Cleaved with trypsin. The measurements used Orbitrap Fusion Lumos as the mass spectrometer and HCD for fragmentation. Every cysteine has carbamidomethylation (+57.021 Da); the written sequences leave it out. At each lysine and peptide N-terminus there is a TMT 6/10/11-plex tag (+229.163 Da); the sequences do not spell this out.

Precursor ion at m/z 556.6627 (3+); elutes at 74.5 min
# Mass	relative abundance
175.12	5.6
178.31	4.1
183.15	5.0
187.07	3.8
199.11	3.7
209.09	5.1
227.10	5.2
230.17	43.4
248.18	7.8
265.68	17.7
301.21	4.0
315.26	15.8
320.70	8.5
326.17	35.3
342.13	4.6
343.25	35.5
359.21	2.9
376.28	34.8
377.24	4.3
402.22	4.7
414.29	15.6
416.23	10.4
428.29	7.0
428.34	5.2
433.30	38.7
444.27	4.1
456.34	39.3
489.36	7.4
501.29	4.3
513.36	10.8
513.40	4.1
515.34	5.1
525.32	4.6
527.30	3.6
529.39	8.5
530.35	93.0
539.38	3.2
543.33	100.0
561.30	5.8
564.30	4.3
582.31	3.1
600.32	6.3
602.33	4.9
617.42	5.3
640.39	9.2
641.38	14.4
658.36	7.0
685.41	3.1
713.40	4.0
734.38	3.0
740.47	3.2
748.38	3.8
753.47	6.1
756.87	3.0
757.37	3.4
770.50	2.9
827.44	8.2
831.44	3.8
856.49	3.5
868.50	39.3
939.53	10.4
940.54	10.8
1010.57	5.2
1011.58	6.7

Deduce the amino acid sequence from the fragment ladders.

The neutral mass is 1666.966 Da for the 3+ precursor at m/z 556.6627.

y ladder as read from the C-terminus, with water plus a proton (19.018) as the base:
y1 376.28: +357.26 = K(+229.16)
y2 433.30: +57.02 = G
y3 530.35: +97.05 = P
The last y ion falls 1137.62 short of MH+, which corresponds to residues left unassigned

Take a proton (1.007) as the start and read the b series from the N-terminus:
b1 343.25: +342.24 = L/I with the terminal +229.16
b2 414.29: +71.04 = A
b3 543.33: +129.04 = E
b4 640.39: +97.06 = P
b5 753.47: +113.08 = L/I
b6 868.50: +115.03 = D
b7 939.53: +71.03 = A
b8 1010.57: +71.04 = A

The complement of y 530.35 lies 128.06 from b 1010.57: Q

The spectrum is assigned to LAEPLDAAQPGK, calculated mass 1666.966 Da. The steps do not tell L from I, so the letters chosen there are not shown by the ladders.

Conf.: 99%
Matched peaks:
  543.33 b3
  530.35 y3
  230.17 tag ion
  868.50 b6
  433.30 y2
  343.25 b1
  326.17 int. PLD
  376.28 y1
  265.68 y3^2
  315.26 a1
  414.29 b2
  641.38 y4-NH3
  940.54 b7+i
  939.53 b7
  640.39 b4
  1011.58 y8-NH3
  753.47 b5
  1010.57 b8
  227.10 int. EP
  209.09 int. EP-H2O
  515.34 a3
  525.32 b3-H2O
  187.07 int. DA
  199.11 int. EP-CO